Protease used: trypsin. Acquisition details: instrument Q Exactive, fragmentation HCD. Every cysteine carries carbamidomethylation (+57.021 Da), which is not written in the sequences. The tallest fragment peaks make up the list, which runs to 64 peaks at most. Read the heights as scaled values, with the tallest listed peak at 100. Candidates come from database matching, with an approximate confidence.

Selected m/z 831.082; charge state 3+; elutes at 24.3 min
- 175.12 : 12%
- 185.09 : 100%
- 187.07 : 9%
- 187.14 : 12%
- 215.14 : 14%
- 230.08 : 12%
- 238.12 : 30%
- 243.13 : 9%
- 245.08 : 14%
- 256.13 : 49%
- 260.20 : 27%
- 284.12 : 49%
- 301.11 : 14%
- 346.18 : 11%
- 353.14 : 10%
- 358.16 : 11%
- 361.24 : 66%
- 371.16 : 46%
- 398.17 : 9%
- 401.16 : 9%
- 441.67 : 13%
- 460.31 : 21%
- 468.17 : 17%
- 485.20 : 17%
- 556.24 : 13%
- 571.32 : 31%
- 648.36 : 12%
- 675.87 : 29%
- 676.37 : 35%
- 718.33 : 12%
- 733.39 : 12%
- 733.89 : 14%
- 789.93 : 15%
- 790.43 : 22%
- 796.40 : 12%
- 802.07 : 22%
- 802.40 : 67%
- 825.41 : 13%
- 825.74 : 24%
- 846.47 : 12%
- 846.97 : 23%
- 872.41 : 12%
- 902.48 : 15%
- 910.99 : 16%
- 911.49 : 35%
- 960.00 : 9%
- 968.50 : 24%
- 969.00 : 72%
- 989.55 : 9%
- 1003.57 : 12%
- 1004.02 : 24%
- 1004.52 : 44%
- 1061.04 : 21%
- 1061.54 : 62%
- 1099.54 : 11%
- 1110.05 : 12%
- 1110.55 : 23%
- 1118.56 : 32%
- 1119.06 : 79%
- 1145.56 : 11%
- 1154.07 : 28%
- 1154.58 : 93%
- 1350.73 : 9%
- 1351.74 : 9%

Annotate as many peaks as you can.
b2 at 185.09, int(AD) at 187.07, int(TL-CO) at 187.14, int(TL) at 215.14, int(DN) at 230.08, b3-H2O at 238.12, int(EI) at 243.13, int(DE) at 245.08, b3 at 256.13, y2 at 260.20, int(PAD) at 284.12, int(ADN) at 301.11, b4-H2O at 353.14, int(DEI) at 358.16, y3 at 361.24, b4 at 371.16, int(PADN) at 398.17, y4 at 460.31, b5-NH3 at 468.17, b5 at 485.20, b6 at 556.24, y11^2+ at 675.87, y11^2+ 13C at 676.37, y12^2+ at 733.39, y12^2+ 13C at 733.89, y13^2+ at 789.93, y13^2+ 13C at 790.43, y21^3+ at 802.07, prec-NH3^3+ at 825.41, prec-NH3^3+ 13C at 825.74, y14^2+ at 846.47, y14^2+ 13C at 846.97, y15-NH3^2+ at 902.48, y15^2+ at 910.99, y15^2+ 13C at 911.49, y16^2+ at 968.50, y17^2+ at 1004.02, y17^2+ 13C at 1004.52, y18^2+ at 1061.04, y19-NH3^2+ at 1110.05, y19-NH3^2+ 13C at 1110.55, y19^2+ at 1118.56, y19^2+ 13C at 1119.06, y20-NH3^2+ at 1145.56, y20^2+ at 1154.07, y11 at 1350.73, y11 13C at 1351.74

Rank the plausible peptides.
SPADNADEILDFSREENKVTLK
Reliability: high
Close rivals: none found